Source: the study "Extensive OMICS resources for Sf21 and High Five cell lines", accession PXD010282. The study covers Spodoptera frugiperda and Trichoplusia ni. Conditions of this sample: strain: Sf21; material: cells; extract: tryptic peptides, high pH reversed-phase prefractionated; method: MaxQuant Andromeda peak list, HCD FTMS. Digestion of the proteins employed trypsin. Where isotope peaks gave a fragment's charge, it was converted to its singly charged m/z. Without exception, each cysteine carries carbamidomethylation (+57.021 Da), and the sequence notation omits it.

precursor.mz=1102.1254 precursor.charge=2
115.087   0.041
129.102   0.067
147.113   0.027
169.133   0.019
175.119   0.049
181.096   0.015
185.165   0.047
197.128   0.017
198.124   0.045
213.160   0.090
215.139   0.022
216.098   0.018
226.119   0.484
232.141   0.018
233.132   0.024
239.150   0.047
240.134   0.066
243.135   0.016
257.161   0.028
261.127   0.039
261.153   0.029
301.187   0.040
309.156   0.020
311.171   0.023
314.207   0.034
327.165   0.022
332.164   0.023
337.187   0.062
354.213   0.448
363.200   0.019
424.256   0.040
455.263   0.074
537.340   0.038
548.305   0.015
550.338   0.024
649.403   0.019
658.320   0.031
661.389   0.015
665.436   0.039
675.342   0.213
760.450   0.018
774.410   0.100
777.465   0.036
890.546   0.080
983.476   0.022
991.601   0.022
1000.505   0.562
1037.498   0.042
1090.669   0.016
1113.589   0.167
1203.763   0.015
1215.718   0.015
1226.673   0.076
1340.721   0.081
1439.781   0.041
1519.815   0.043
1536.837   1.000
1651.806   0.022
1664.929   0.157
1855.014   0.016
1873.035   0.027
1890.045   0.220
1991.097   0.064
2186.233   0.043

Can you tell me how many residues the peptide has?
20 residues long.

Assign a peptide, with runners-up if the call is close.
VLTPQKPVNLLPEVPSQTSR
Confidence: 0.99

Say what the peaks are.
PV-CO internal = 169.133, y1 = 175.119, a2 = 185.165, PV internal = 197.128, PQ-CO internal = 198.124, b2 = 213.160, LT internal = 215.139, SQ internal = 216.098, PQ internal = 226.119, QK internal = 257.161, TPQ-H2O internal = 309.156, PVN internal = 311.171, b3 = 314.207, TPQ internal = 327.165, PQK internal = 354.213, y3 = 363.200, PVNL internal = 424.256, TPQK internal = 455.263, PVNLL internal = 537.340, PQKPV internal = 550.338, b6-H2O = 649.403, y6-NH3 = 658.320, y6 = 675.342, y7 = 774.410, y9-NH3 = 983.476, y9 = 1000.505, b10 = 1090.669, y10 = 1113.589, y11 = 1226.673, y12 = 1340.721, y13 = 1439.781, y14-NH3 = 1519.815, y14 = 1536.837, y15 = 1664.929, y17 = 1890.045, y18 = 1991.097